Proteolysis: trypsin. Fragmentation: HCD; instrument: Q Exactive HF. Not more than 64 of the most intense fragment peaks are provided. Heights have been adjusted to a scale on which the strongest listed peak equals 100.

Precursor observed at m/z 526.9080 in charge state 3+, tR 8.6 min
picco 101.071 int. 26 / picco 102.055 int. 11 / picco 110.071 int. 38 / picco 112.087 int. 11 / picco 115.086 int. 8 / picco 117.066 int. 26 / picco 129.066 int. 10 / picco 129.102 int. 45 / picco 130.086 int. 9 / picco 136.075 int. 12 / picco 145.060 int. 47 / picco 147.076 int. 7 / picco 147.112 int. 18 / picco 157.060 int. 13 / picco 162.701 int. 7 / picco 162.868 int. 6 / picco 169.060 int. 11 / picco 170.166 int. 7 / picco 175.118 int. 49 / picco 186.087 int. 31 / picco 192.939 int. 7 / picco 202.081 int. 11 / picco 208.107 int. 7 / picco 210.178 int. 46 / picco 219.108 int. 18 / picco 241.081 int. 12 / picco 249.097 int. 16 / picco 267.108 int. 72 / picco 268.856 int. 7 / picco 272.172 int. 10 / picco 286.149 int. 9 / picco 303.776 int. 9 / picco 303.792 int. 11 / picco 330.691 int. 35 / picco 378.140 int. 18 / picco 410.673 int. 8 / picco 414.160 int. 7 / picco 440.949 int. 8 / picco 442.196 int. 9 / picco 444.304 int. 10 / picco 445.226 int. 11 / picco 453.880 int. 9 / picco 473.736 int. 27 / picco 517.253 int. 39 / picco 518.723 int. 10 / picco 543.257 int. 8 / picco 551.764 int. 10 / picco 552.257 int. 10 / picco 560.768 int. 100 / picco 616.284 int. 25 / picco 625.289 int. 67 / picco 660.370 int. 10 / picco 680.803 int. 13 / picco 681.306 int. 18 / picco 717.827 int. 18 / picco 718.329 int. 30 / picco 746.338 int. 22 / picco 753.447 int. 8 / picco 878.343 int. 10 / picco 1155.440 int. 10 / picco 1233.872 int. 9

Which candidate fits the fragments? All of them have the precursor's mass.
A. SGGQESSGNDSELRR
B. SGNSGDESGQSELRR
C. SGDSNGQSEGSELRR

A fits best.

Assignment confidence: very strong, 99%
Peak annotations:
mz,ion
175.118,y1
444.304,y3
660.370,y5
330.691,y5++
445.226,y7++
473.736,y8++
517.253,y9++
560.768,y10++
625.289,y11++
717.827,y13++
746.338,y14++
145.060,b2
202.081,b3
551.764,y10-H2O++
552.257,y10-NH3++
616.284,y11-H2O++
680.803,y12-NH3++
117.066,a2
186.087,internal-GQ
101.071,imm(Q)
102.055,imm(E)
112.087,imm(R-NH3)
681.306,y12-NH3++ M+1
718.329,y13++ M+1